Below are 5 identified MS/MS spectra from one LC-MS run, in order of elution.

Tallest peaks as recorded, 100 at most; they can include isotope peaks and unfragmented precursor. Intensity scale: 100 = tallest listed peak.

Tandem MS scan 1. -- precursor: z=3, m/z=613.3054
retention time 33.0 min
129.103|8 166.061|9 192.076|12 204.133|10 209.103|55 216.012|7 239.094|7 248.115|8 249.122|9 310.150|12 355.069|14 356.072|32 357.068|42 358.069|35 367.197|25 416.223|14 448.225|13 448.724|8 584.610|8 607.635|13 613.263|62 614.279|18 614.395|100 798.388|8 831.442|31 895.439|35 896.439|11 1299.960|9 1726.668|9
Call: AHTFVTGQTPAM[+15.9949]KYNR [0.90]
Mods: oxidation on M12
Order not shown by the fragments: A1-H2, F4-T9, A11-R16
Peak annotations:
  209.103 b2+
  895.439 y7+
  831.442 y7-CH4SO+
  416.223 y7-CH4SO++
  448.225 y7++
  310.150 b3+
  896.439 y7+ isotope
  798.388 y6+
  448.724 y7++ isotope

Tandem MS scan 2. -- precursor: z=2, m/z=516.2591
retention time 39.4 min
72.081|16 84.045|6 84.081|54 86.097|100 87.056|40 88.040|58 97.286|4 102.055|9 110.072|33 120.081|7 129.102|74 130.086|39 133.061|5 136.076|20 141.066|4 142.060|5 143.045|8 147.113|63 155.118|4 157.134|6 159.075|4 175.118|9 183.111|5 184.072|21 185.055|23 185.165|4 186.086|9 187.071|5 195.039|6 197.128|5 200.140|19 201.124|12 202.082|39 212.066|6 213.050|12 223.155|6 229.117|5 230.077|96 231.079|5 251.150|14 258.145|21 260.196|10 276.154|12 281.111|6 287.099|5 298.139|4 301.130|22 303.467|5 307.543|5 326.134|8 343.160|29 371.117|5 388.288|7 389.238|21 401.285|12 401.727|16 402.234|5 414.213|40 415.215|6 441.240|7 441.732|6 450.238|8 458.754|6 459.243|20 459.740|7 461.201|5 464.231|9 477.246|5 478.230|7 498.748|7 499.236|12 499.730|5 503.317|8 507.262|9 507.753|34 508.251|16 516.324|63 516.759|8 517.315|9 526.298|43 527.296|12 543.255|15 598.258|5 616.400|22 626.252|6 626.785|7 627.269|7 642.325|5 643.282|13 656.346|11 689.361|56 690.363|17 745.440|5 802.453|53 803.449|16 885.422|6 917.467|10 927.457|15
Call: NDLYHIEK [0.99]
Mods: none
Order not shown by the fragments: none
Peak annotations:
  86.097 imm. L/I
  230.077 b2+
  129.102 y1-H2O+
  147.113 y1+
  88.040 imm. D
  689.361 y5+
  84.081 imm. K-NH3
  802.453 y6+
  526.298 y4+
  414.213 LYH internal
  87.056 a1+
  130.086 y1-NH3+
  202.082 a2+
  507.753 parent-NH3++
  110.072 imm. H
  343.160 b3+
  301.130 YH internal
  258.145 y2-H2O+
  389.238 y3+
  136.076 imm. Y
  459.243 y7++
  690.363 y5+ isotope
  401.727 y6++
  508.251 parent-NH3++ isotope
  543.255 YHIE internal
  251.150 HI internal
  643.282 b5+
  527.296 LYHI internal
  213.050 b2-NH3+
  201.124 DL-CO internal
  276.154 y2+
  917.467 y7+
  102.055 imm. E
  507.262 parent-H2O++
  326.134 b3-NH3+
  450.238 y7-H2O++
  459.740 y7++ isotope
  885.422 b7+
  212.066 b2-H2O+
  84.045 imm. E-H2O
  626.252 b5-NH3+
  415.215 LYH internal isotope
  223.155 HI-CO internal
  229.117 DL internal
  231.079 b2+ isotope
Likely interfering peptide: DNGELDKLK, charge 2, m/z 516.27; its peaks: y2+ 260.196, b3+ 287.099, y3+ 388.288, y4+ 503.317, y5+ 616.400, y6+ 745.440

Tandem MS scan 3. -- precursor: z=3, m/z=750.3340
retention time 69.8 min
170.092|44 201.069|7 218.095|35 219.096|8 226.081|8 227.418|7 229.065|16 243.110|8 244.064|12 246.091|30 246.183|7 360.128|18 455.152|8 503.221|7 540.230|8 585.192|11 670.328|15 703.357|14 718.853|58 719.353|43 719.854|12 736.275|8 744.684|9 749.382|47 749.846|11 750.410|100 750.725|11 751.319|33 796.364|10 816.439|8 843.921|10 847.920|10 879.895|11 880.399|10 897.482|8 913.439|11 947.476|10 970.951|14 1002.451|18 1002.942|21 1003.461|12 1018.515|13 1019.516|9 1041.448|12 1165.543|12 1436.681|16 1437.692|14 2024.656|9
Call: NMNMEVNNHM[+15.9949]AMIEENAIK [0.85]
Mods: oxidation on M10
Order not shown by the fragments: N1-M2, E5-H9, E14-K19
Peak annotations:
  218.095 a2+
  246.091 b2+
  1002.451 y17++
  360.128 b3+
  229.065 b2-NH3+
  703.357 y6+
  1018.515 y9+
  1165.543 y10+
  879.895 y15++
  880.399 y15++ isotope
  947.476 y8+
  1019.516 y9+ isotope
  816.439 y7+
  219.096 a2+ isotope

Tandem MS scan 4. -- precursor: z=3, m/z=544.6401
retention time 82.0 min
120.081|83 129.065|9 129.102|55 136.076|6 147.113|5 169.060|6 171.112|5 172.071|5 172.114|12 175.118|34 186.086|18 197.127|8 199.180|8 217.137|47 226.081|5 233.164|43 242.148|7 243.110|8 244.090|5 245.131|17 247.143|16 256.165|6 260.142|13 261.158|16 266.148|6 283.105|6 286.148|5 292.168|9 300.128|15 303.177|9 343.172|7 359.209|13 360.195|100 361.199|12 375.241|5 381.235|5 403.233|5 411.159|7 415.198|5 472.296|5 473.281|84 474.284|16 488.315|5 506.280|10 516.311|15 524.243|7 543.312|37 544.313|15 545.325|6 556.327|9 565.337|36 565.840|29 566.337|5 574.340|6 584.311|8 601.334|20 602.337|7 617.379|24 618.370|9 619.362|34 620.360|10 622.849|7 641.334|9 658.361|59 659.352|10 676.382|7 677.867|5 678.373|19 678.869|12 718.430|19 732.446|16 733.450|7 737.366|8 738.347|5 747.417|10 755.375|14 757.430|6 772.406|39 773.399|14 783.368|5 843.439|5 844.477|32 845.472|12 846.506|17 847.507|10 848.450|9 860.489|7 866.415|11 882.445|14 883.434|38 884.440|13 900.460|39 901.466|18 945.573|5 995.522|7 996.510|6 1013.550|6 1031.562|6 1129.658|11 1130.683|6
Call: MKVFLIGANGQIGQR [0.99]
Mods: none
Order not shown by the fragments: M1-K2
Peak annotations:
  360.195 y3+
  473.281 y4+
  120.081 imm. F
  658.361 y6+
  233.164 FL-CO internal
  772.406 y7+
  900.460 y9+
  883.434 y9-NH3+
  175.118 y1+
  619.362 b5+
  601.334 y5+
  678.373 y13-NH3++
  901.466 y9+ isotope
  186.086 AN internal
  245.131 b4-NH3++
  474.284 y4+ isotope
  732.446 b6+
  261.158 FL internal
  247.143 VF internal
  300.128 NGQ internal
  755.375 y7-NH3+
  884.440 y9-NH3+ isotope
  359.209 b3+
  260.142 b2+
  678.869 y13-NH3++ isotope
  361.199 y3+ isotope
  506.280 b4+
  620.360 b5+ isotope
  129.065 GA internal
  303.177 y2+
  641.334 y6-NH3+
  584.311 y5-NH3+
  243.110 GAN internal
  343.172 y3-NH3+
  602.337 y5+ isotope
  733.450 b6+ isotope
  242.148 QI internal
  1031.562 b10+
  1013.550 y10+
  996.510 y10-NH3+
  286.148 y2-NH3+
  843.439 y8+
  172.071 NG internal
  171.112 IG internal

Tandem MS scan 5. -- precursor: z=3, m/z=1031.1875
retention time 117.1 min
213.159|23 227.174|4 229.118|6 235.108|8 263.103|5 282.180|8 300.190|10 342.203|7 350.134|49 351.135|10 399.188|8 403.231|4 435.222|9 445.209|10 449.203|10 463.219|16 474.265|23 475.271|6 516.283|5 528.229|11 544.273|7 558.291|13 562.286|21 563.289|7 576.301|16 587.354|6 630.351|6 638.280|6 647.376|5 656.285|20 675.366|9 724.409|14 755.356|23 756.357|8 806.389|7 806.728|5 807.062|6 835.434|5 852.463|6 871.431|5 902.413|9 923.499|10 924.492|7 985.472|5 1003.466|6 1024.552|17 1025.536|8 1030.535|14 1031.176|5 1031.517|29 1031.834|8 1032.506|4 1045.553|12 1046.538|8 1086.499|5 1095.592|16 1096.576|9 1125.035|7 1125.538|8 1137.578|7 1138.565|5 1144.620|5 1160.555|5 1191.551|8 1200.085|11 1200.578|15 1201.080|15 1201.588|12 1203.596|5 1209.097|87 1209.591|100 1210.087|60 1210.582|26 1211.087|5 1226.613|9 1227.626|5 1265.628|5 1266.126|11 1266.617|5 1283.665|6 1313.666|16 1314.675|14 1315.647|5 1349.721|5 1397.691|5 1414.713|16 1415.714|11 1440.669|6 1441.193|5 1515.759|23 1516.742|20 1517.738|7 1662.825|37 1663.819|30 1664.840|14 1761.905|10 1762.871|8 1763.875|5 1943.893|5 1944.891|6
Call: LVSFDIPATEEQVFTTSMATAQHIAQQK [0.99]
Mods: none
Order not shown by the fragments: L1-V2, F4-D5, T9-Q12, Q26-K28
Peak annotations:
  1209.591 y22++ isotope
  1209.097 y22++
  1210.087 y22++ 2nd isotope
  350.134 SFD internal
  1662.825 y15+
  1663.819 y15+ isotope
  1210.582 y22++ 3rd isotope
  474.265 y4+
  1515.759 y14+
  213.159 b2+
  562.286 b5+
  656.285 PATEEQ internal
  1024.552 y9+
  1095.592 y10+
  1414.713 y13+
  463.219 SFDI internal
  1313.666 y12+
  1200.578 y22-H2O++ isotope
  1201.080 y22-H2O++ 2nd isotope
  724.409 y6+
  1314.675 y12+ isotope
  1201.588 y22-H2O++ 3rd isotope
  528.229 PATEE internal
  1415.714 y13+ isotope
  1200.085 y22-H2O++
  1266.126 y23++ isotope
  351.135 SFD internal isotope
  300.190 b3+
  1761.905 y16+
  449.203 VSFD internal
  923.499 y8+
  675.366 b6+
  1226.613 y11+
  282.180 b3-H2O+
  235.108 SF internal
  399.188 PATE internal
  1125.538 y20++ isotope
  563.289 b5+ isotope
  1125.035 y20++
  544.273 b5-H2O+
  587.354 y5+
  852.463 y7+
  229.118 DI internal
  475.271 y4+ isotope
  1160.555 y21++
  1266.617 y23++ 2nd isotope
  263.103 FD internal
  1227.626 y11+ isotope
  1265.628 y23++
  647.376 a6+
  835.434 y7-NH3+
  1397.691 y13-NH3+
  403.231 y3+

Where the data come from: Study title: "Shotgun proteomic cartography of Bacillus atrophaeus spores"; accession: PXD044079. The analysed material came from Bacillus atrophaeus ATCC 9372. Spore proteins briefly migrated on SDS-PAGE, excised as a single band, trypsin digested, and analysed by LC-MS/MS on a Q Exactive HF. Digested with trypsin. These spectra were measured on Q Exactive HF.